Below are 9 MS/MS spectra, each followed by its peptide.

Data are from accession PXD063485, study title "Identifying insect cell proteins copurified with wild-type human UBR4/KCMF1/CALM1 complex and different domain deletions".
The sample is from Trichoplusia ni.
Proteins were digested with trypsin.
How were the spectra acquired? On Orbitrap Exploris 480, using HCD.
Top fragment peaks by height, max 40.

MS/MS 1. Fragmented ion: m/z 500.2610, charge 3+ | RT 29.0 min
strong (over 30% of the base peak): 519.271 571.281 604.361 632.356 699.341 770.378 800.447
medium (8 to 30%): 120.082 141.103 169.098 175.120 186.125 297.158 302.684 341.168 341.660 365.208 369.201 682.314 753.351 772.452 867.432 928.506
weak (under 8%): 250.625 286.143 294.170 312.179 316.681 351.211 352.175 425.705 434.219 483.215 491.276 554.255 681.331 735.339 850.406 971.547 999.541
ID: FRTNLPAQAMGHR
Estimated probability: 0.99
Other possibilities: none close
Peak assignments: b5 632.356, y5 571.281, a5 604.361, b4 519.271, y6 699.341, b7 800.447, y7 770.378, y3 369.201, y1 175.120, y6-NH3 682.314, a7 772.452, y8 867.432, b6(2+) 365.208, immonium F 120.082, int(PA) 169.098, int(PA-CO) 141.103, y7-NH3 753.351, int(PAQ) 297.158, y6-NH3(2+) 341.660, b8 928.506, y8(2+) 434.219, b5(2+) 316.681, b9 999.541, a9 971.547, y8-NH3(2+) 425.705, y4(2+) 250.625, y2 312.179, y8-NH3 850.406, y5-NH3 554.255, y5(2+) 286.143, y2-H2O 294.170, y4-NH3 483.215, y3-NH3 352.175, a4 491.276

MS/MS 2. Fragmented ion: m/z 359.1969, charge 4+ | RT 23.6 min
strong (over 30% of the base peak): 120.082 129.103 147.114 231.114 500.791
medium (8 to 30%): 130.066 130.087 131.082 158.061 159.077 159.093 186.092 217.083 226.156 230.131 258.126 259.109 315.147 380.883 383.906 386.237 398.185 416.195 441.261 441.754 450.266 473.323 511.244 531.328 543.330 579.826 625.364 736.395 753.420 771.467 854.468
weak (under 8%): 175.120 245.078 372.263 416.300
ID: QFGTTQGRWPKK
Estimated probability: 0.99
Other possibilities: none close
Peak assignments: immonium F 120.082, y1-H2O 129.103, y1 147.114, y8(2+) 500.791, y1-NH3 130.087, y7-NH3(2+) 441.754, int(GT-CO) 131.082, y6(2+) 386.237, b2-NH3 259.109, int(PK) 226.156, y7(2+) 450.266, immonium W 159.093, b3-H2O 315.147, y6 771.467, y10(2+) 579.826, int(GT) 159.077, b2-H2O 258.126, b4-H2O 416.195, y3 372.263

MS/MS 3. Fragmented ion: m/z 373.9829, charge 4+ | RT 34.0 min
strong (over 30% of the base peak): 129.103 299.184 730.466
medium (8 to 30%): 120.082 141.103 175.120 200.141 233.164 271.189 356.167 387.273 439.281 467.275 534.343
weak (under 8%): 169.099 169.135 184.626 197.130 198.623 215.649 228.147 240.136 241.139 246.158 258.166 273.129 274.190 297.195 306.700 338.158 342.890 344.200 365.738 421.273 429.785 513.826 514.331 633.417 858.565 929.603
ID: RAAPAPAKPVFLVR
Estimated probability: 0.99
Other possibilities: none close
Peak assignments: b3 299.184, y6 730.466, a3 271.189, immonium F 120.082, y3 387.273, int(AK) 200.141, int(AP-CO) 141.103, a5 439.281, y1 175.120, y4 534.343, b5 467.275, y7(2+) 429.785, int(AP) 169.099, y8 929.603, b2 228.147, y7 858.565, y5 633.417, y2 274.190, y6(2+) 365.738, b4(2+) 198.623, y9(3+) 342.890, int(PAK) 297.195, int(PV) 197.130, y9(2+) iso1 514.331, int(PVF) 344.200, int(PV-CO) 169.135, y9(2+) 513.826, int(AAP) 240.136, y7-NH3(2+) 421.273

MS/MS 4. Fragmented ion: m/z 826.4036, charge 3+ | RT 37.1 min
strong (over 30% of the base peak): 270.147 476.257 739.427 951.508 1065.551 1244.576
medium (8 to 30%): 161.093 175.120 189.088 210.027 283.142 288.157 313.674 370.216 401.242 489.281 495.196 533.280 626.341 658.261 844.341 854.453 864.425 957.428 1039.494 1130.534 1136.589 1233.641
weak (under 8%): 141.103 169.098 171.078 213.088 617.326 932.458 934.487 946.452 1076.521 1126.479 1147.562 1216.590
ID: TSVIWYHNENPANPDIHNTVR
Estimated probability: 0.99
Other possibilities: none close
Peak assignments: y8 951.508, y9 1065.551, b3-H2O 270.147, y6 739.427, b10 1244.576, y8(2+) 476.257, y5 626.341, b3 288.157, y11 1233.641, b2 189.088, y4 489.281, int(NPA) 283.142, y15(2+) 864.425, y7 854.453, y6(2+) 370.216, int(HNEN) 495.196, b4 401.242, y5(2+) 313.674, a2 161.093, y10 1136.589, b9 1130.534, y9(2+) 533.280, y1 175.120, y11(2+) 617.326, int(PD) 213.088, int(PA) 169.098, y8-NH3 934.487, int(PA-CO) 141.103, b2-H2O 171.078, a10 1216.590

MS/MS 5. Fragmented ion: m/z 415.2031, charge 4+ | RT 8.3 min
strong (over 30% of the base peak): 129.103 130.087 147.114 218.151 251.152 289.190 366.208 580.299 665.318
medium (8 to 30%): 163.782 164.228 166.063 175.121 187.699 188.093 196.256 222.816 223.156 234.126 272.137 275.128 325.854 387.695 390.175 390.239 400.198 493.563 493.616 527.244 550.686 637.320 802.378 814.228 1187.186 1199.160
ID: RDQQHHHNNTTAAK
Estimated probability: 0.99
Other possibilities: none close
Peak assignments: y1-NH3 130.087, y1 147.114, y3 289.190, y1-H2O 129.103, y2 218.151, b5 665.318, b6 802.378, y4 390.239, b8(2+) 527.244, b2 272.137, b3 400.198, a5 637.320

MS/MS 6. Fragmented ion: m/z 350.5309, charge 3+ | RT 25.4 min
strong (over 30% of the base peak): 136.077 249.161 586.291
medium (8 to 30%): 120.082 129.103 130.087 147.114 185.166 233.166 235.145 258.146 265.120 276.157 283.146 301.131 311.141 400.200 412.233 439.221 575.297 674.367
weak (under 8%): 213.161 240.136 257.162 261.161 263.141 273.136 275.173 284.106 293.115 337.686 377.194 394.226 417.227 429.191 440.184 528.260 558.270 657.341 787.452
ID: VYIVYHQK
Estimated probability: 0.99
Other possibilities: none close
Peak assignments: immonium Y 136.077, y5 674.367, y2-NH3 258.146, y1 147.114, y4 575.297, y3 412.233, y1-H2O 129.103, a2 235.145, int(VYH) 400.200, y1-NH3 130.087, int(IV-CO) 185.166, int(YH) 301.131, y2 275.173, y2-H2O 257.162, int(YHQ) 429.191, y6 787.452, int(VYHQ) 528.260, y6(2+) 394.226, int(IV) 213.161, y5(2+) 337.686, y4-NH3 558.270, b2 263.141, int(YH-CO) 273.136, y5-NH3 657.341

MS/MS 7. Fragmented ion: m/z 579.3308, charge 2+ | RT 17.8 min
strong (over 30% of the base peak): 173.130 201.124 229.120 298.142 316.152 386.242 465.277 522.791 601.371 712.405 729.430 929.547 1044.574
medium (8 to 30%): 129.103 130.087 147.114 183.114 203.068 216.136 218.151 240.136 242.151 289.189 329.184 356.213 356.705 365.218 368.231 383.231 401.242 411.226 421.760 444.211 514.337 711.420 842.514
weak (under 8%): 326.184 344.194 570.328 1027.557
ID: IDSLQSKPAAK
Estimated probability: 0.99
Other possibilities: none close
Peak assignments: y4 386.242, y6 601.371, y7 729.430, b2 229.120, b3 316.152, b3-H2O 298.142, a2 201.124, y9 929.547, y7-NH3 712.405, y10 1044.574, y9(2+) 465.277, y10(2+) 522.791, y1 147.114, y1-H2O 129.103, y2 218.151, y8 842.514, y5 514.337, y1-NH3 130.087, y7-H2O 711.420, y8(2+) 421.760, y7-NH3(2+) 356.705, int(SLQ) 329.184, y7-H2O(2+) 356.213, y7(2+) 365.218, y4-H2O 368.231, b4-H2O 411.226, int(SK) 216.136, int(PAA) 240.136, int(LQ) 242.151, y3 289.189, int(DS) 203.068, int(DSLQ) 444.211, int(QSK-H2O) 326.184, y10-NH3 1027.557, precursor-H2O(2+) 570.328, int(QSK) 344.194

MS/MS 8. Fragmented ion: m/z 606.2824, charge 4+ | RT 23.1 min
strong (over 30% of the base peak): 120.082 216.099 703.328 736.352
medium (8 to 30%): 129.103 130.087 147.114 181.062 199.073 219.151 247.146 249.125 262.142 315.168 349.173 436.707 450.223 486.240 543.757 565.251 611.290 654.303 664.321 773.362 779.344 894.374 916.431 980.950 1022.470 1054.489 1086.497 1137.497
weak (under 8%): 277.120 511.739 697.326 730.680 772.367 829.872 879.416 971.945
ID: SQVFESTRHNVDKDDVDTSDK
Estimated probability: 0.99
Other possibilities: none close
Peak assignments: b2 216.099, y18(3+) 703.328, y19(3+) 736.352, immonium F 120.082, int(VF-CO) 219.151, y4 450.223, y1-H2O 129.103, y17(2+) 980.950, y16(2+) 916.431, y8 894.374, y17(3+) 654.303, y1 147.114, y5 565.251, y10 1137.497, y7 779.344, y9 1022.470, y1-NH3 130.087, y16(3+) 611.290, y2 262.142, b2-NH3 199.073, y18(2+) 1054.489, int(FE-CO) 249.125, y3 349.173, y6 664.321, int(VF) 247.146, b3 315.168, y17-H2O(2+) 971.945, y9(2+) 511.739, int(FE) 277.120

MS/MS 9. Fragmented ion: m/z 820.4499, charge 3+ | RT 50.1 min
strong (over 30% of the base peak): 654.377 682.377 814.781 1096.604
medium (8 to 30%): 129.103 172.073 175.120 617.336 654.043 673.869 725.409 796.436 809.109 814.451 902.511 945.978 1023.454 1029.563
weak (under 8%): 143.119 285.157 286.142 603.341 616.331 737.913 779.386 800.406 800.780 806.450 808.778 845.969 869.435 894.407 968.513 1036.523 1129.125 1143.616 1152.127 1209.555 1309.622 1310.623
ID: GLDVDRLVIDHIQVNRAPC(+57.02)LR
Estimated probability: 0.99
Other possibilities: none close
Peak assignments: y11(2+) 682.377, b10 1096.604, precursor-NH3(3+) 814.781, y18(3+) 725.409, y1 175.120, b11(2+) 617.336, precursor-H2O(3+) 814.451, y15(2+) 902.511, y17-NH3(2+) 1029.563, y13(2+) 796.436, y14(2+) 845.969, b3 286.142, a2 143.119, y8-NH3 968.513, y5 616.331, b13(2+) 737.913